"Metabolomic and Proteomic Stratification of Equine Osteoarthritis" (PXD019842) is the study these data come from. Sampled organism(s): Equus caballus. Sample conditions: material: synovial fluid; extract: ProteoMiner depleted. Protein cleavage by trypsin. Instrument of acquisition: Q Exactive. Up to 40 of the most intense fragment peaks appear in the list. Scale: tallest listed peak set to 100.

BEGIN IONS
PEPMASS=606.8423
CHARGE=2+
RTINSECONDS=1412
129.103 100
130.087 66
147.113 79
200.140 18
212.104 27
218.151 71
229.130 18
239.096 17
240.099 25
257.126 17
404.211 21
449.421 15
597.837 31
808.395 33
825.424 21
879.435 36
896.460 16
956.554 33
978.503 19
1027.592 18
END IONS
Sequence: [Carbamidomethyl]-QAISRPDAVAK
ID confidence: 65%
Alternative assignments: n/a
Precursor neutral mass: 1211.670 Da
Assignments: y1-H2O+ = 129.10, y1-NH3+ = 130.09, y1+ = 147.11, y2-H2O+ = 200.14, y2+ = 218.15, a2+ = 229.13, b2-NH3+ = 240.10, b2+ = 257.13, b7-H2O++ = 404.21, prec-H2O++ = 597.84, b7-NH3+ = 808.40, b7+ = 825.42, b8-NH3+ = 879.44, b8+ = 896.46, y9+ = 956.55, b9-NH3+ = 978.50, y10+ = 1027.59